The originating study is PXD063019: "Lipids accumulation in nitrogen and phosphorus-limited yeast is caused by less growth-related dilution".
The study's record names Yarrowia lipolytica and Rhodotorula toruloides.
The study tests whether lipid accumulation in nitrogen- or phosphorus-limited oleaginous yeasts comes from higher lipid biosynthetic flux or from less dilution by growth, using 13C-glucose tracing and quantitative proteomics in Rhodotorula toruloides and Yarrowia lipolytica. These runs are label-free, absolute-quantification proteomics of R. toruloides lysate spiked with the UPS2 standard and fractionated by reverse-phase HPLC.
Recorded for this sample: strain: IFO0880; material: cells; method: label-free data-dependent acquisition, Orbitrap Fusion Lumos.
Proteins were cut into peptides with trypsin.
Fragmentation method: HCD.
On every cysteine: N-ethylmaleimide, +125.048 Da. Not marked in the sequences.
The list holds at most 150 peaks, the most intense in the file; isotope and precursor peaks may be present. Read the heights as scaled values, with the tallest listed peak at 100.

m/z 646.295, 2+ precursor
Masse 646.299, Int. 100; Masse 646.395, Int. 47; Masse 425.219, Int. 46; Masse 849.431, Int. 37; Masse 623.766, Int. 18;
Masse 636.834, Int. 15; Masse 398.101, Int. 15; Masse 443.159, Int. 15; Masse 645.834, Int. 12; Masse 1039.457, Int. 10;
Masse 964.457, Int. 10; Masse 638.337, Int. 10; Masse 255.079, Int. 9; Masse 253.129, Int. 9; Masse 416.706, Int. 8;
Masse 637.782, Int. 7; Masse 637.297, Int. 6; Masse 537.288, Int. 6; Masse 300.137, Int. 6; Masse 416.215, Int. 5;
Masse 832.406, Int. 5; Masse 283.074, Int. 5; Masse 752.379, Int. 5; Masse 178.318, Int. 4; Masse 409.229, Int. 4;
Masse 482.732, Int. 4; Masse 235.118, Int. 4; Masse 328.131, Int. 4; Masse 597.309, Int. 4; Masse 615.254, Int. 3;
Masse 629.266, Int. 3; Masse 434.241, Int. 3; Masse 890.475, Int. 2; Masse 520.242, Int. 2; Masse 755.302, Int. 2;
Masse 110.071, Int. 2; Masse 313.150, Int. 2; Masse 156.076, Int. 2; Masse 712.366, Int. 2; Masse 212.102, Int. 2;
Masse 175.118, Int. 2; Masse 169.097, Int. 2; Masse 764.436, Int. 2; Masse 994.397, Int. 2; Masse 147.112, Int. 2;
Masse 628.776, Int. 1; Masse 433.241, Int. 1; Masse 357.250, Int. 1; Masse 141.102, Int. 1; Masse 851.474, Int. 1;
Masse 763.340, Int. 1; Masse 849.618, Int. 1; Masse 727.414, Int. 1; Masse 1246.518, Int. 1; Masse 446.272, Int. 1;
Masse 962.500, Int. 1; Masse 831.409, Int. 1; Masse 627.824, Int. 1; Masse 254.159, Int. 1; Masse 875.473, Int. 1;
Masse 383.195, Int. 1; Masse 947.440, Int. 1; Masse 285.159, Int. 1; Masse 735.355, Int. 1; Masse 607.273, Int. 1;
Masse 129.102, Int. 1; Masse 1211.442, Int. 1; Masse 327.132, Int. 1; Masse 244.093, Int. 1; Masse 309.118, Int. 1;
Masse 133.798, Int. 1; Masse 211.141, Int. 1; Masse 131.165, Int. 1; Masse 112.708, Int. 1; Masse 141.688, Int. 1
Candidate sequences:
1. CVDPNTQRPH, probability 0.99
Monoisotopic mass: 1290.5775 Da
Matched intensity: 63%
Precursor neutral mass: 1290.575 Da
Stretches of unproven order: C1-V2
Annotated peaks:
* 646.299 = prec++
* 425.219 = y7++
* 849.431 = y7
* 443.159 = b3
* 1039.457 = b8
* 964.457 = y8
* 638.337 = y5
* 253.129 = y2
* 416.706 = y7-NH3++
* 637.782 = prec-NH3++
* 537.288 = y4
* 300.137 = a2
* 416.215 = y7-H2O++
* 832.406 = y7-NH3
* 752.379 = y6
* 409.229 = y3
* 482.732 = y8++
* 235.118 = y2-H2O
* 328.131 = b2
* 597.309 = PNTQR internal
* 755.302 = b6
* 110.071 = imm. H
* 313.150 = PNT internal
* 156.076 = y1
* 212.102 = PN internal
* 254.159 = RP internal
* 735.355 = y6-NH3
* 327.132 = DPN internal